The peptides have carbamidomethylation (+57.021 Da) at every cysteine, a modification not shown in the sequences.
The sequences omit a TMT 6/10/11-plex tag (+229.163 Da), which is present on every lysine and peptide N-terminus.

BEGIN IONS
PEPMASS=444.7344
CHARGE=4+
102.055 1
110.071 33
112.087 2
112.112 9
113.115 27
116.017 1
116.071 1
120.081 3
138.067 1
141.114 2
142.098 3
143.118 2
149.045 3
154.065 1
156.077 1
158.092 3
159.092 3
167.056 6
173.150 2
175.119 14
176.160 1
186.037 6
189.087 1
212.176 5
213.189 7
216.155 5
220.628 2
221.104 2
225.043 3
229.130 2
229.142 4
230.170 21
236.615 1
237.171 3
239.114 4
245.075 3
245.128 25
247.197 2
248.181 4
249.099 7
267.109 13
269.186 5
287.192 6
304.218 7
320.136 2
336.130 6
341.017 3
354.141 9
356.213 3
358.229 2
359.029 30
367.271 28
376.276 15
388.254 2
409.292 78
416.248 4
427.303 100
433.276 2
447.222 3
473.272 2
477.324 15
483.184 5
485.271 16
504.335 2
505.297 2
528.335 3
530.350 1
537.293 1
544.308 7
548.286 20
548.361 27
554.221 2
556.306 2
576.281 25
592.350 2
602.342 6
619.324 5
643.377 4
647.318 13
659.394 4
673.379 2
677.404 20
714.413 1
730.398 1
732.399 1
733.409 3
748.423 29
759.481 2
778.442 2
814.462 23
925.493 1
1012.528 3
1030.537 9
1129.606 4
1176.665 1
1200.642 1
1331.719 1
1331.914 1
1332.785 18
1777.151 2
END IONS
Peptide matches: {"WCAVSEHEATK": 0.99}
Modifications: only the fixed ones
Calculated mass: 1774.9078 Da
Share of listed intensity explained: 33%
Cleavages seen: 9 of 10
Protein's organism: Homo sapiens
Residues whose order the peaks leave open: S5-E6
Fragment assignments: {"y1": 376.276, "y2": 477.324, "y3": 548.361, "y4": 677.404, "y5": 814.462, "y7": 1030.537, "y8": 1129.606, "y9": 1200.642, "b1": 416.248, "b2": 576.281, "b3": 647.318, "y3-H2O": 530.350, "y4-H2O": 659.394, "y6-H2O": 925.493, "y7-H2O": 1012.528, "y8-H2O++": 556.306, "a1": 388.254, "a2": 548.286, "a3": 619.324, "int SEH-H2O": 336.130, "int SEH": 354.141, "int SEHE": 483.184, "E immonium": 102.055, "H immonium": 110.071, "W immonium": 159.092, "tag ion": 230.170}

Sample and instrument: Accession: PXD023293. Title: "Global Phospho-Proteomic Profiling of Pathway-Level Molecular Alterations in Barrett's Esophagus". The specimen is from Homo sapiens. Conditions of this sample: material: esophageal biopsy; multiplexed: Barrett's esophagus, paired adjacent normal and non-Barrett's control biopsies. Digestion of the proteins employed trypsin. The spectra were recorded on Q Exactive HF-X. Fragment peaks have been charge-reduced to 1+ wherever their charge could be determined.